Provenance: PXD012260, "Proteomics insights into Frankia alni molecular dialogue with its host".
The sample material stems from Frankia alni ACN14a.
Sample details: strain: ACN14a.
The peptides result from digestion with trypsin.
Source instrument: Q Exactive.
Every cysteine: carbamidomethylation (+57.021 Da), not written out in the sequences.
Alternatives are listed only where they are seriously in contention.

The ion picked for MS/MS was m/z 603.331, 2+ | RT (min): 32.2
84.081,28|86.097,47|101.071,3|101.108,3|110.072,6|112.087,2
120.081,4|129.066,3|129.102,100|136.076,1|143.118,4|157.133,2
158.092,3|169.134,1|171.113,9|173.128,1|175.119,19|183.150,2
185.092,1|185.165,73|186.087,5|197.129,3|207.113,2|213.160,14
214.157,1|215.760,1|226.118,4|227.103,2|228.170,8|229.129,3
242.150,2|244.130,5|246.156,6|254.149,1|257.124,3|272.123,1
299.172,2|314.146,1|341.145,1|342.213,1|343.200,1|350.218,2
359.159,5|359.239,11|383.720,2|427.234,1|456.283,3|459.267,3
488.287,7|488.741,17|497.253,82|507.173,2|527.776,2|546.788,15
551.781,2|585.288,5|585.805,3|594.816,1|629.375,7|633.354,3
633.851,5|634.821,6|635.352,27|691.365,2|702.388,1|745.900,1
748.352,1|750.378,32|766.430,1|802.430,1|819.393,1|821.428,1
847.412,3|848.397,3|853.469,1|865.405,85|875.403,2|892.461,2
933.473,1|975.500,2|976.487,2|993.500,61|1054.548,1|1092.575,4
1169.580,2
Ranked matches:
  LVKDDFEIAR (very high, 99%)
Share of listed intensity explained: 71%; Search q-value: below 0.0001; Organism: Frankia alni; Stretches of unproven order: none
Matched peaks:
84.081,K-NH3 immonium
86.097,L/I immonium
101.108,K immonium
112.087,R-NH3 immonium
120.081,F immonium
158.092,y1-NH3
175.119,y1
185.165,a2
213.160,b2
228.170,internal VK
229.129,y2-NH3
244.130,internal KD
246.156,y2
342.213,y3-NH3
343.200,internal VKD
359.159,internal KDD
359.239,y3
456.283,b4
488.287,y4
488.741,y8-NH3 2+
497.253,y8 2+
507.173,internal DDFE
546.788,y9 2+
594.816,precursor-NH3 2+
635.352,y5
750.378,y6
847.412,b7
865.405,y7
993.500,y8
1092.575,y9
Probably co-isolated: LGAGQIVDSNSHGIAAAAR (3+, m/z 603.32): b2 171.113, b3 242.150, b4 299.172, b5 427.234, y5 459.267, y7 629.375, y8 766.430, y9 853.469